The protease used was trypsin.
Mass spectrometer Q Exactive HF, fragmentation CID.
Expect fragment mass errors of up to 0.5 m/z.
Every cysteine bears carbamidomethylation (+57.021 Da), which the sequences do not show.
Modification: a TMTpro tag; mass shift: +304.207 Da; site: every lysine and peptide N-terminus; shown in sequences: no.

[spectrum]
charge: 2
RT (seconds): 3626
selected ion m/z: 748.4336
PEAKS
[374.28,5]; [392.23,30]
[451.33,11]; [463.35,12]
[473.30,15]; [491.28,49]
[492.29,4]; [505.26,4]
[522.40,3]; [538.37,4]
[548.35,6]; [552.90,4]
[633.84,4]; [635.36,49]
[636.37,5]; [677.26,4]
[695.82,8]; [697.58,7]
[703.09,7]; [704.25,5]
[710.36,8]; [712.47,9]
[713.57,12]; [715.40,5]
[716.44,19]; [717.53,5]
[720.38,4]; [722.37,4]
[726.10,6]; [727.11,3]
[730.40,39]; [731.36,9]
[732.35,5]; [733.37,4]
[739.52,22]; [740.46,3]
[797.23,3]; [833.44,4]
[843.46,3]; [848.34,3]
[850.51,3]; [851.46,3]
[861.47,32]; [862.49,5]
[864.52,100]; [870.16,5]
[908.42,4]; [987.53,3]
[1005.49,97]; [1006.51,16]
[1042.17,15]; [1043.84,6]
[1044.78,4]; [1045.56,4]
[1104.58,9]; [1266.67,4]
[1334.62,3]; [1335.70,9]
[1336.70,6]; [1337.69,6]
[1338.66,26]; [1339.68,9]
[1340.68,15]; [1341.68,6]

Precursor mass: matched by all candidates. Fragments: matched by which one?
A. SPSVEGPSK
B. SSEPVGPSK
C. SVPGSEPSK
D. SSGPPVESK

It is C, SVPGSEPSK.

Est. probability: 99%
Marked peaks:
- 451.33: y1
- 538.37: y2
- 635.36: y3
- 851.46: y5
- 908.42: y6
- 1005.49: y7
- 1104.58: y8
- 552.90: y8++
- 392.23: b1
- 491.28: b2
- 732.35: b5
- 861.47: b6
- 1045.56: b8
- 987.53: y7-H2O
- 473.30: b2-H2O
- 843.46: b6-H2O
- 463.35: a2
- 739.52: p-H2O++
- 492.29: b2 isotope
- 636.37: y3 isotope
- 862.49: b6 isotope
- 1006.51: y7 isotope